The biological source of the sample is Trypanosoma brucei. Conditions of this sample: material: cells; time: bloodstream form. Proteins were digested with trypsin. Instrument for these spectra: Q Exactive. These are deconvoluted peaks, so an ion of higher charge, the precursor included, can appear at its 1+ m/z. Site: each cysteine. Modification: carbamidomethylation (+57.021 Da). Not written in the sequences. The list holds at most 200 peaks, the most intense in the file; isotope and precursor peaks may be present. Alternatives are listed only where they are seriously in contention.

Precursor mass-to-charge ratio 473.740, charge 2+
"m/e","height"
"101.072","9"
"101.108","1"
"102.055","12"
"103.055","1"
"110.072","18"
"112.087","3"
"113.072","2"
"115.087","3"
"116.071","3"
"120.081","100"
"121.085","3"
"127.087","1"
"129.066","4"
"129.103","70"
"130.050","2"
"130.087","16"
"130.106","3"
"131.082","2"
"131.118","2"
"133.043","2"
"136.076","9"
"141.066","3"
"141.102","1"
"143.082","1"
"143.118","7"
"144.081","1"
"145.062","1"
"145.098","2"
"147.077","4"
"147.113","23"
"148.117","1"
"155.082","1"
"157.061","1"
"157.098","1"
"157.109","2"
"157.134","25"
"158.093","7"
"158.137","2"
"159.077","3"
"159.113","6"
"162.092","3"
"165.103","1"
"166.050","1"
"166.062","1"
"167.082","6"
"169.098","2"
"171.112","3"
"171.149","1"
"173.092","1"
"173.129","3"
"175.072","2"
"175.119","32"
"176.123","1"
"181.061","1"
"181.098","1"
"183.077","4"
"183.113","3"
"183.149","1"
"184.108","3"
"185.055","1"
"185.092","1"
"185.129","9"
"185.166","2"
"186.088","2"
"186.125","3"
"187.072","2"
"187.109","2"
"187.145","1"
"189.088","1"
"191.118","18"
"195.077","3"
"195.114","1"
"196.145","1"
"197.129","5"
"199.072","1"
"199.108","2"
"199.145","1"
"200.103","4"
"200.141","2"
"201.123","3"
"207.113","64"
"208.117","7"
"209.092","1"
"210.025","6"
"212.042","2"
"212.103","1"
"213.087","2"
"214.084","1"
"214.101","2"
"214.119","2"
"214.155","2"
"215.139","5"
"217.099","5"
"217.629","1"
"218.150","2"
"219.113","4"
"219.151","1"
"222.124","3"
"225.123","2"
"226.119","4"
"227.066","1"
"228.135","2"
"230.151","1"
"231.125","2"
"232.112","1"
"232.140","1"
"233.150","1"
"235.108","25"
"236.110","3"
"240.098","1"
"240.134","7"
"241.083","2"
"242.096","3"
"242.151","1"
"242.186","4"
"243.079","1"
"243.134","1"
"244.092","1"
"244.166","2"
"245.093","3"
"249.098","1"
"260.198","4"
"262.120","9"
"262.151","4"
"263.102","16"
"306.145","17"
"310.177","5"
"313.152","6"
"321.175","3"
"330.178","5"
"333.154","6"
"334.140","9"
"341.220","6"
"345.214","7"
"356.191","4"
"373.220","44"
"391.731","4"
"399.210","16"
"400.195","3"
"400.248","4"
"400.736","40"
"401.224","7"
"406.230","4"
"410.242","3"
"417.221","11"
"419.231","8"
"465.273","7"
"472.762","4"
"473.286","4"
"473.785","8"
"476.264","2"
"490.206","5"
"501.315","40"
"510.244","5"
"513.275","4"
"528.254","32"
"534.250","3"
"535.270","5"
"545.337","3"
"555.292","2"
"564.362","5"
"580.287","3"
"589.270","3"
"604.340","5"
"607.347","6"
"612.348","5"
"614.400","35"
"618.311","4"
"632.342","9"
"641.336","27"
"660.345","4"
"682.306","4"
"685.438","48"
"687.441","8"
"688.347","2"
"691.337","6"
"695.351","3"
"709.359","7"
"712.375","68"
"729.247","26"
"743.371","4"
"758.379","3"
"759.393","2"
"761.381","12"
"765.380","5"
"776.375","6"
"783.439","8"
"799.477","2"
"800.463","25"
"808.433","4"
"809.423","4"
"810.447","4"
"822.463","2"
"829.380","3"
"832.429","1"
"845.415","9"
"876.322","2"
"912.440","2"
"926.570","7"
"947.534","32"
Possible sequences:
#1 SFAIEHSR (99%)
Explained intensity: 32%; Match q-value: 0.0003; Protein: non-specific serine/threonine protein kinase (Tb10.70.2260, Q38BA7); Neutral mass: 945.465 Da; Residues the ladder does not order: S1-F2
Peak labels: y(1) 175.12 | y(2) 262.15 | y(3) 399.21 | y(4) 528.25 | y(5) 641.34 | y(5)(2+) 321.18 | y(6) 712.38 | b(2) 235.11 | b(3) 306.15 | b(4) 419.23 | y(1)-H2O 157.11 | y(1)-NH3 158.09 | y(4)-H2O 510.24 | y(6)-NH3 695.35 | b(2)-H2O 217.10 | a(2) 207.11 | immonium E 102.06 | immonium H 110.07 | immonium R-NH3 112.09 | immonium F 120.08 | immonium F M+1 121.09 | y(1) M+1 176.12 | a(2) M+1 208.12 | b(2) M+1 236.11